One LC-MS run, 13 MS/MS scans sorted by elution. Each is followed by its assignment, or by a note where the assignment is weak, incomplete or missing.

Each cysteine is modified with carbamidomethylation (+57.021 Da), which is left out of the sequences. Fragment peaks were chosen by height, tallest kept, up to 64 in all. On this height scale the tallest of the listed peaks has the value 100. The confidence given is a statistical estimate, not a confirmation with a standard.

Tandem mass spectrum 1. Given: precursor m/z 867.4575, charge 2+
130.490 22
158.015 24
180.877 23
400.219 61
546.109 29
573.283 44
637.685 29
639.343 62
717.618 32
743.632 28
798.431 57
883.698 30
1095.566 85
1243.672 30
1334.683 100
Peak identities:
400.219	b4
573.283	y5
639.343	b7
798.431	y7
1095.566	y10
1334.683	y13
First choice: KEAAPAAPAEPKPAEEK
P(correct): 0.90
Could also be: none close
Modified residues: none | Calculated monoisotopic mass: 1732.8996 Da | Precursor error: +0.5 ppm

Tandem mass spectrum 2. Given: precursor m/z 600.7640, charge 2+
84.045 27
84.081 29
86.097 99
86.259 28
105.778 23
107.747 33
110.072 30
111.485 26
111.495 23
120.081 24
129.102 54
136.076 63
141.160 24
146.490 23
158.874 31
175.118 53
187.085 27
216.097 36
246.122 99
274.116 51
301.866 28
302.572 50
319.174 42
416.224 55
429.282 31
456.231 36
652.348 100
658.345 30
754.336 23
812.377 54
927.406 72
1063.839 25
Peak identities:
110.072	Imm-H
175.118	y1
246.122	a2
274.116	b2
319.174	y3
456.231	y4
652.348	y6
812.377	y7
927.406	y8
First choice: SWDCPVHGSR
P(correct): 0.99
Could also be: none close
Modified residues: only the fixed ones | Calculated monoisotopic mass: 1199.5142 Da | Precursor error: -0.6 ppm

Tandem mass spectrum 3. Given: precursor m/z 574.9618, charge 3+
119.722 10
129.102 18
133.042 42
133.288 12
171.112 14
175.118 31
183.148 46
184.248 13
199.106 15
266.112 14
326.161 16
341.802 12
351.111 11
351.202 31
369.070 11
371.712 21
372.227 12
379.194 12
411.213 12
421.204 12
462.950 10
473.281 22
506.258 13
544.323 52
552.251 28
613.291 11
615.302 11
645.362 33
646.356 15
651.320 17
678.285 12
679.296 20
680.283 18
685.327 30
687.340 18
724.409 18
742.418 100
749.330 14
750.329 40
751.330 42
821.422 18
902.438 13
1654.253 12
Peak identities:
133.042	Imm-C(cam)
171.112	int VA
175.118	y1
199.106	int PT
326.161	b6^2+
371.712	y7^2+
411.213	b8^2+
473.281	y4
544.323	y5
552.251	b5
645.362	y6
651.320	b6
724.409	y7-H2O
742.418	y7
821.422	b8
902.438	y8
First choice: DGKNHVVACPTAANLR
P(correct): 0.99
Could also be: none close
Modified residues: only the fixed ones | Calculated monoisotopic mass: 1721.8631 Da | Precursor error: +0.3 ppm

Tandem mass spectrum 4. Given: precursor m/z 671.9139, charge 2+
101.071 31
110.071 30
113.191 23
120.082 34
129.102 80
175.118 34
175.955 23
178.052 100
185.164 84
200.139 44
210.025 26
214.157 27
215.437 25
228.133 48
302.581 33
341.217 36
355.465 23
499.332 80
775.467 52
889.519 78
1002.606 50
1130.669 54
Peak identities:
101.071	Imm-Q
129.102	y1-H2O
185.164	a2
200.139	int VQ-CO
228.133	int VQ
341.217	b3
499.332	y4
889.519	y7
1002.606	y8
1130.669	y9
First choice: IVQLNYIPVRK
P(correct): 0.99
Could also be: none close
Modified residues: none | Calculated monoisotopic mass: 1341.8133 Da | Precursor error: -0.0 ppm

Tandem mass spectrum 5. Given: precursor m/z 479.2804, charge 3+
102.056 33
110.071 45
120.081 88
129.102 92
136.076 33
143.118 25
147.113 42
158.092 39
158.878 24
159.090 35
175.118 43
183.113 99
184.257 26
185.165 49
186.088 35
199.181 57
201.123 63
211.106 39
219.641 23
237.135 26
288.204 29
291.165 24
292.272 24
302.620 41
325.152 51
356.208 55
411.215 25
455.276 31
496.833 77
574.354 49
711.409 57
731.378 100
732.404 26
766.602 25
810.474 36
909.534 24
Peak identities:
102.056	a1
110.071	Imm-H
129.102	y1-H2O
147.113	y1
201.123	a2
211.106	b2-H2O
291.165	y3
325.152	b3-H2O
356.208	y7^2+
455.276	y9^2+
574.354	y6
711.409	y7
810.474	y8
909.534	y9
First choice: EVNAIVVHGILSGK
P(correct): 0.90
Could also be: none close
Modified residues: none | Calculated monoisotopic mass: 1434.8195 Da | Precursor error: -0.1 ppm

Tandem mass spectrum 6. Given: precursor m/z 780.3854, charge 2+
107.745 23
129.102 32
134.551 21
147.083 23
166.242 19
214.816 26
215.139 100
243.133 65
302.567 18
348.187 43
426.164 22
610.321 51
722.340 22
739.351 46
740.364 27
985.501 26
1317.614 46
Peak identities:
129.102	y1-H2O
215.139	a2
243.133	b2
348.187	y4
610.321	y6
722.340	b7
739.351	y7
985.501	y9
1317.614	y13
First choice: LESSGTFVEYVGSGK
P(correct): 0.90
Could also be: none close
Modified residues: none | Calculated monoisotopic mass: 1558.7515 Da | Precursor error: +3.0 ppm

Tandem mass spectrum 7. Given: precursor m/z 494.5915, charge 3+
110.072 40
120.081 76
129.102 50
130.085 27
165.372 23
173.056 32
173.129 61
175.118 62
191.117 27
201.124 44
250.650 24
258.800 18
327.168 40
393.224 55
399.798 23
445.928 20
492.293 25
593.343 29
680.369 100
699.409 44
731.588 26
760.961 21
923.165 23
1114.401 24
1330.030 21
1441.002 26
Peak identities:
120.081	Imm-F
173.056	b2
175.118	y1
393.224	y3
492.293	y4
593.343	y5
680.369	y6
First choice: GDSIINTTSTVAFR
P(correct): 0.90
Could also be: none close
Modified residues: none | Calculated monoisotopic mass: 1480.7522 Da | Precursor error: +0.3 ppm

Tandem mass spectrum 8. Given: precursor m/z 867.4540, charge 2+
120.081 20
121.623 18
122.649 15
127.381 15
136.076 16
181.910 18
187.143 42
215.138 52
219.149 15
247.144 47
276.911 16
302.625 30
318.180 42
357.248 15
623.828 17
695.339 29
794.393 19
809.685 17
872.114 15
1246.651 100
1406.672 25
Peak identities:
136.076	Imm-Y
187.143	a2
215.138	b2
623.828	y11^2+
695.339	y6
1246.651	y11
1406.672	y12
First choice: TIICPNLQVASQYAR
P(correct): 0.90
Could also be: none close
Modified residues: only the fixed ones | Calculated monoisotopic mass: 1732.8930 Da | Precursor error: +0.2 ppm

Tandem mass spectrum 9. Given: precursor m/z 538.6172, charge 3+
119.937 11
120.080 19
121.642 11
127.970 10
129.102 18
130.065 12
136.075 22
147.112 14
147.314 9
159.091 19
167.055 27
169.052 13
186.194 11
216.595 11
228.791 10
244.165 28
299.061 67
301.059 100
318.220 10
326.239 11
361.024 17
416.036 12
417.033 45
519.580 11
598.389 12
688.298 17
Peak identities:
129.102	y1-H2O
147.112	y1
159.091	Imm-W
244.165	y2
598.389	y5
688.298	b6
First choice: M(ox)LPSNEAAWILQPK
P(correct): 0.90
Could also be: none close
Modified residues: oxidation on M1 | Calculated monoisotopic mass: 1612.8283 Da | Precursor error: +0.9 ppm

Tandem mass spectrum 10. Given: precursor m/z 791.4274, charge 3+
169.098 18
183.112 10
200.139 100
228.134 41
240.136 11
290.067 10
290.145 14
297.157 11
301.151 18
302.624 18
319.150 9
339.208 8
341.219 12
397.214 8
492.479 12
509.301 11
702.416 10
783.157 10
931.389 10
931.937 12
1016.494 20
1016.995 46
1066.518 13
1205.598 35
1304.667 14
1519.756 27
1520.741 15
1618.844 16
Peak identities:
200.139	a2
228.134	b2
301.151	int NSV
341.219	b3
702.416	y6
1205.598	y11
1304.667	y12
1519.756	y14
1618.844	y15
First choice: NILNSVLVNTVSSEAEVEQAKK
P(correct): 0.90
Could also be: none close
Modified residues: none | Calculated monoisotopic mass: 2371.2595 Da | Precursor error: +0.4 ppm

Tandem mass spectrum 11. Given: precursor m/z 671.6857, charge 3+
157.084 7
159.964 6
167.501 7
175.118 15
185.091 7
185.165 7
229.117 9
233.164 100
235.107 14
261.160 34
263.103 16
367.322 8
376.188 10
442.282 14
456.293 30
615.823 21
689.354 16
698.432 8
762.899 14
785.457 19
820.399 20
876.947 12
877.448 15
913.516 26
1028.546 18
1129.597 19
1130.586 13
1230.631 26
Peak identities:
175.118	y1
229.117	int ID
233.164	a2
235.107	int DF-CO
261.160	b2
263.103	int DF
376.188	int IDF
456.293	y4
615.823	y11^2+
689.354	y12^2+
698.432	y6
762.899	y13^2+
785.457	y7
820.399	y14^2+
876.947	y15^2+
877.448	y15^2+ M+1
913.516	y8
1028.546	y9
1129.597	y10
1230.631	y11
First choice: FIIDFFTTDQSNKPIAR
P(correct): 0.99
Could also be: none close
Modified residues: none | Calculated monoisotopic mass: 2012.0367 Da | Precursor error: -0.7 ppm

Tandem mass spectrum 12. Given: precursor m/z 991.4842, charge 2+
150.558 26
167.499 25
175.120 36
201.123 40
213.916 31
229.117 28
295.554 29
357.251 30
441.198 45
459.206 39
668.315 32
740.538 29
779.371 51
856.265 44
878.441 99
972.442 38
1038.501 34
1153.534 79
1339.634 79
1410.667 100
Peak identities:
175.120	y1
201.123	a2
229.117	b2
441.198	b4-H2O
459.206	b4
668.315	y6
1038.501	y9
1153.534	y10
1339.634	y12
1410.667	y13
First choice: DLETIASVDLQEGYAAMR
P(correct): 0.90
Could also be: none close
Modified residues: none | Calculated monoisotopic mass: 1980.9463 Da | Precursor error: +3.8 ppm

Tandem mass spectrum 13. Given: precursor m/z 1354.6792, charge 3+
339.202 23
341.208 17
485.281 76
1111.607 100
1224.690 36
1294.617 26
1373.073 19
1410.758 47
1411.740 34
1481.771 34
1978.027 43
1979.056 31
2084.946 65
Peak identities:
339.202	int PIQ
485.281	y5
1111.607	y11
1224.690	y12
1294.617	b11
1410.758	y14
1481.771	y15
1978.027	y20
2084.946	b18
First choice: (pyro)-QILEEAENDLRSWESTTVPIQSAAGELPDSTLLPAAAR
P(correct): 0.60
Could also be: none close

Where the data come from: Species of origin: Aspergillus brasiliensis CBS 101740. Proteins briefly migrated in SDS-PAGE, excised as a single band, cysteines alkylated, trypsin digested; label-free LC-MS/MS on a Q Exactive HF. Recorded for this sample: strain: CBS 101740; material: conidia; treatment: untreated control; dose: 0 J/cm2. The proteins had been digested by trypsin. Mass spectrometer used: Q Exactive HF.